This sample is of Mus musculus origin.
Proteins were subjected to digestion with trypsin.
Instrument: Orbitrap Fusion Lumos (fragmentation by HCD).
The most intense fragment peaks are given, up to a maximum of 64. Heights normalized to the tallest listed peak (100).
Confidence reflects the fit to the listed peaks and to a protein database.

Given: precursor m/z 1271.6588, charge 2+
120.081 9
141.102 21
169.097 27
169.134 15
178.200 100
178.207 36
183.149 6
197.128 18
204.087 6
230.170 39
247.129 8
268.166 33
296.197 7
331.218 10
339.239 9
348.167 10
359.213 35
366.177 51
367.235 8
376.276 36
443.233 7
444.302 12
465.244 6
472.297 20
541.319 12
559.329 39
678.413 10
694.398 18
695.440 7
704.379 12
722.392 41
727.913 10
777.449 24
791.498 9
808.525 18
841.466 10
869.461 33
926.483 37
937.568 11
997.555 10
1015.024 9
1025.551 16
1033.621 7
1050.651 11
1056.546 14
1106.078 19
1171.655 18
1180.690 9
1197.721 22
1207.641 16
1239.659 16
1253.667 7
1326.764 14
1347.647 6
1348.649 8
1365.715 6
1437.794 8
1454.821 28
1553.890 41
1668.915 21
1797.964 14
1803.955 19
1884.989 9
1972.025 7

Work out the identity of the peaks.
376.28 [y1]; 695.44 [y3]; 808.53 [y4]; 937.57 [y5]; 1050.65 [y6]; 1197.72 [y7]; 1326.76 [y8]; 1454.82 [y9]; 1553.89 [y10]; 777.45 [y10++]; 1668.92 [y11]; 1797.96 [y12]; 1884.99 [y13]; 1972.03 [y14]; 1015.02 [y15++]; 169.10 [b2]; 268.17 [b3]; 367.24 [b4]; 678.41 [y3-NH3]; 791.50 [y4-NH3]; 1033.62 [y6-NH3]; 1180.69 [y7-NH3]; 1437.79 [y9-NH3]; 141.10 [a2]; 339.24 [a4]; 1239.66 [p-CH4SO++]; 296.20 [internal PVV]; 443.23 [internal PVVM[Oxidation]]; 120.08 [Imm-F]; 230.17 [whole tag]

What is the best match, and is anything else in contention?
APVVM[Oxidation]GSSEDVQEFLEIYRK[TMT6plex]
Est. probability: 0.99
Alternative assignments: none close

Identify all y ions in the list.
y1, y3, y4, y5, y6, y7, y8, y9, y10, y11, y12, y13, y14 and y15.

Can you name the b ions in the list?
b2, b3 and b4.

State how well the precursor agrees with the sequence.
Error +1.7 ppm vs. calculated m/z 1271.6567.

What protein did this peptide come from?
Fructose-1,6-bisphosphatase 1 (Fbp1, Q9QXD6), residues 315 to 334.